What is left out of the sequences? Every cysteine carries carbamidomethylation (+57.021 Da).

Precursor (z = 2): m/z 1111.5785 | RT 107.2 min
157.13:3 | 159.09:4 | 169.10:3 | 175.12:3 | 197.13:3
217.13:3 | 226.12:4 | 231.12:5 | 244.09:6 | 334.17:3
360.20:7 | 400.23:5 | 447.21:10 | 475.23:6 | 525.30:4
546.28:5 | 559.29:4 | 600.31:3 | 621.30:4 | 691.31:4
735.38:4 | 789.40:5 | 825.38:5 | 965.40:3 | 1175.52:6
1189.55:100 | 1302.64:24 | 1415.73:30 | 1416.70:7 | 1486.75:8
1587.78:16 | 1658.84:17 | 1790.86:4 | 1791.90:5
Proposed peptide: MVFSVATALIPFLQNDDANR
Certainty: fairly high
Formula: C99H156N26O30S; Explained intensity: 71%; Bond coverage: 9 of 19; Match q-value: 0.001; Residues whose order the peaks leave open: M1-V2, F3-V5, A6-T7, P11-D16, A18-N19
Peak assignments: 175.12 = y1+; 360.20 = y3+; 475.23 = y4+; 1189.55 = y10+; 1302.64 = y11+; 1415.73 = y12+; 1486.75 = y13+; 1658.84 = y15+; 231.12 = b2+; 735.38 = y13-NH3++; 447.21 = b4-H2O+; 546.28 = b5-H2O+; 789.40 = b8-H2O+; 334.17 = VFS internal; 600.31 = PFLQN internal

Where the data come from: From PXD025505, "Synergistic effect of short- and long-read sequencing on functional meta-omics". Proteins co-extracted from frozen feces (Qiagen AllPrep, APP buffer precipitation); 1 µg run into one SDS gel band, in-gel reduction, alkylation and trypsin digestion; nanoLC-MS/MS with a 120 min gradient on a Q Exactive HF, data-dependent top-10. Conditions of this sample: organism: human gut metagenome; material: feces; clinical group: healthy; extract: protein fraction from sequential DNA/RNA/protein extraction, in-gel tryptic digest. The digesting enzyme was trypsin. Measurements were performed with Q Exactive HF as the instrument.